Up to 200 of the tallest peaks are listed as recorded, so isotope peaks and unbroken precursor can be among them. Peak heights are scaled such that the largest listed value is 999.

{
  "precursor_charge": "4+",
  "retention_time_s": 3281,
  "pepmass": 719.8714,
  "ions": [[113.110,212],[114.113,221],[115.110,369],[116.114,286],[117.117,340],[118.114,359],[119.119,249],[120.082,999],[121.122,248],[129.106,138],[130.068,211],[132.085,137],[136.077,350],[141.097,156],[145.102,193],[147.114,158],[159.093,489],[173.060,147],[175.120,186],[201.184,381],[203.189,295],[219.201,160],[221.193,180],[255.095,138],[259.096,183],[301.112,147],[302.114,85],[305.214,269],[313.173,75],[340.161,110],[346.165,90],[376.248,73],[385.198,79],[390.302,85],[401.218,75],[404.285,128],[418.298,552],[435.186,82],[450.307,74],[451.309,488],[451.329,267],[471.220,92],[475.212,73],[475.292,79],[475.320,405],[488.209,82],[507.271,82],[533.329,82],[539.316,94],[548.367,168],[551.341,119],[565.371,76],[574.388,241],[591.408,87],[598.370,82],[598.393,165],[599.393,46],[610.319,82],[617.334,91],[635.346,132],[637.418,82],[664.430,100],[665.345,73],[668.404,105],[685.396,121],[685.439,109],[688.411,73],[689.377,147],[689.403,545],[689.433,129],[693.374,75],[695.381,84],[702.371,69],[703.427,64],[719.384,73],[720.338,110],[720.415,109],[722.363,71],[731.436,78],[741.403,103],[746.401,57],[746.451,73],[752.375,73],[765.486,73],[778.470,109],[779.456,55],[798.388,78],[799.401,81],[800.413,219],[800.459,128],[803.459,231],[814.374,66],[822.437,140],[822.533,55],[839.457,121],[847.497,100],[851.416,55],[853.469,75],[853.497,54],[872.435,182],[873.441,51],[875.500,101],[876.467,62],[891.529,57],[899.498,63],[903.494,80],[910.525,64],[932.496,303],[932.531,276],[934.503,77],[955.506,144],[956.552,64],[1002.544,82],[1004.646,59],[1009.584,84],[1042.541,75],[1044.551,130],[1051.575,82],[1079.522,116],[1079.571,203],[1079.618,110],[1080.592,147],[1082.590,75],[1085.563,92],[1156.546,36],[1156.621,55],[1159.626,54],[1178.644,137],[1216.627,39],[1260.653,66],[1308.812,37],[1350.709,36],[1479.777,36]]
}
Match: [+304.2054]-LGVDWGFVGDQLEAEGVDSFK[+304.2054]
Assignment confidence: confident
Close rivals: nothing close
Calculated monoisotopic mass: 2875.4853 Da | Intensity explained: 37% | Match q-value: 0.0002 | Protein match: Uncharacterized protein (Ahy_A04g017076, A0A445D9V9) | Species: Arachis hypogaea | Residues whose order the peaks leave open: G9-D10, Q11-E13, D18-S19
Identified fragments: 418.298 [b(1)]; 689.403 [b(4)]; 159.093 [imm(W)]; 451.309 [y(1)]; 475.320 [b(2)]; 115.110 [reporter ion]; 118.114 [reporter ion]; 117.117 [reporter ion]; 116.114 [reporter ion]; 932.531 [b(6)]; 305.214 [cleaved tag]; 119.119 [reporter ion]; 121.122 [reporter ion]; 574.388 [b(3)]; 114.113 [reporter ion]; 113.110 [reporter ion]; 1079.571 [b(7)]; 598.393 [y(2)]; 301.112 [internal GDQ]; 1178.644 [b(8)]; 800.459 [y(4)]; 668.404 [y(3)-NH3]; 875.500 [b(5)]; 847.497 [a(5)]; 1085.563 [y(7)]; 390.302 [a(1)]; 956.552 [y(6)]; 899.498 [y(5)]; 1156.621 [y(8)]; 599.393 [y(2) isotope]; 1350.709 [b(10)]

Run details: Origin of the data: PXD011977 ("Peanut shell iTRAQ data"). Species of origin: Arachis hypogaea. The sample: run type: fraction series; material: shell; extract: high-pH reversed-phase peptide fraction; itraq channels: mixed treatment conditions. Digestion was done with trypsin. The instrument in this experiment was TripleTOF 5600.